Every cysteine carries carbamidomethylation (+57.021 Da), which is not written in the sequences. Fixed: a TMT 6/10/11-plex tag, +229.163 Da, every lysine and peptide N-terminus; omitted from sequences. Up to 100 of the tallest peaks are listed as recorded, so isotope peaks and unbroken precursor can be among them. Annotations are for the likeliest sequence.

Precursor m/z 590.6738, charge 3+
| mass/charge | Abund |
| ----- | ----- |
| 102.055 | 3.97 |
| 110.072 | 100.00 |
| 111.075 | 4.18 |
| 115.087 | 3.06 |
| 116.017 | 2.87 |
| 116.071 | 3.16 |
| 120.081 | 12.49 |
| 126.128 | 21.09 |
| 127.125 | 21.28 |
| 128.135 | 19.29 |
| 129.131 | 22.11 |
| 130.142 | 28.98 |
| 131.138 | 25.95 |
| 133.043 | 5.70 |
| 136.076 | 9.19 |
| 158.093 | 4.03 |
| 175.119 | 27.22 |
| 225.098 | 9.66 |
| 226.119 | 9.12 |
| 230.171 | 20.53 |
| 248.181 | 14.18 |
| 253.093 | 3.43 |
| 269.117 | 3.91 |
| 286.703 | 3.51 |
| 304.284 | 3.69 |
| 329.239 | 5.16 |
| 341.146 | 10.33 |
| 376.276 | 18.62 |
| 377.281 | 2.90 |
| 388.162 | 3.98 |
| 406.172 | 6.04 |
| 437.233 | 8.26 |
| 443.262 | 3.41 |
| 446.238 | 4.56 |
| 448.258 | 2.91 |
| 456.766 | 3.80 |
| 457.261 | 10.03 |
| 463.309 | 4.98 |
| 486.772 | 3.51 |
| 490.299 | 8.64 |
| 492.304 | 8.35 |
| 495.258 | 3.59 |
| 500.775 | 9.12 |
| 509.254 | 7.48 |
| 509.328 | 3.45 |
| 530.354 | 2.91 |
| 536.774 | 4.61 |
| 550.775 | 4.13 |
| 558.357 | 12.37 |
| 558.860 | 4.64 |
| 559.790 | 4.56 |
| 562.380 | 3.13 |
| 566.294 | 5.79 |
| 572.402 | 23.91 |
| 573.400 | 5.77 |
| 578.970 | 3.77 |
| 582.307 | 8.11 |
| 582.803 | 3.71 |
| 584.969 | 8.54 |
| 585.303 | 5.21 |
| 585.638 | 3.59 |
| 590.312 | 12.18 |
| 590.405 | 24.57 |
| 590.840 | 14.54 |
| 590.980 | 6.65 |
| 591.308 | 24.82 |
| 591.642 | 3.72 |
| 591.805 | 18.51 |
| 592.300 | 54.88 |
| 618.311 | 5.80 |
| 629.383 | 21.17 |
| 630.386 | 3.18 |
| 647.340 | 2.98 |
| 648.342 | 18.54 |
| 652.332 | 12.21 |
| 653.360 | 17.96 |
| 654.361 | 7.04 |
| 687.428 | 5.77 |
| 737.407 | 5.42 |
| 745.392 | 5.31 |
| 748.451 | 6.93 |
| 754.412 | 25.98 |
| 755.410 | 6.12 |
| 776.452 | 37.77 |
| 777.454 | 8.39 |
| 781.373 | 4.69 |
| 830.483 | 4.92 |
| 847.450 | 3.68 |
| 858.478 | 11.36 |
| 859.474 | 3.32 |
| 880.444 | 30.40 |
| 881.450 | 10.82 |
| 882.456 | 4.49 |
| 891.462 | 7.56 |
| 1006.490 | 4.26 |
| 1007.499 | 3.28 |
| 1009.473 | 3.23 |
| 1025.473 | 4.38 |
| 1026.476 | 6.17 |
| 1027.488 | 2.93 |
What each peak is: 376.28 is y1 +K; 572.40 is y3 +PV; 286.70 is y3(2+); 687.43 is y4 +D; 456.77 is y6(2+) +PQ; 648.34 is b4; 745.39 is b5 +P; 858.48 is b6 +L; 448.26 is y6-NH3(2+); 830.48 is a6; 102.06 is imm E; 230.17 is tag ion; 126.13 is tag reporter; 127.13 is tag reporter; 128.14 is tag reporter; 129.13 is tag reporter; 130.14 is tag reporter; 131.14 is tag reporter; 377.28 is y1 iso1; 573.40 is y3 iso1; 859.47 is b6 iso1
Top candidate: TTSEPLPQDPVK (90%)
PTMs: only the fixed ones
Precursor mass error: +1.1 ppm
Explained intensity: 26%
From protein: Amyloid-beta precursor protein (App, P08592)
Position in protein: 352-363
Protein's organism: Rattus norvegicus
Order not shown by the fragments: T1-E4, P7-Q8, P10-V11
Probable co-eluting peptide: VYCIDHTYTTIR, charge 3, m/z 590.97; its peaks: 175.12 is y1; 490.30 is y4; 492.30 is b2; 652.33 is b3; 653.36 is y5; 754.41 is y6; 880.44 is b5; 1006.49 is y8

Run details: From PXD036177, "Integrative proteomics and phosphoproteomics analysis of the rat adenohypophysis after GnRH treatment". This one is from Rattus norvegicus. Conditions of this sample: material: adenohypophysis; multiplexed conditions: negative control and GnRH (gonadorelin) treated. enzyme=trypsin. Acquisition details: instrument Q Exactive HF, fragmentation HCD.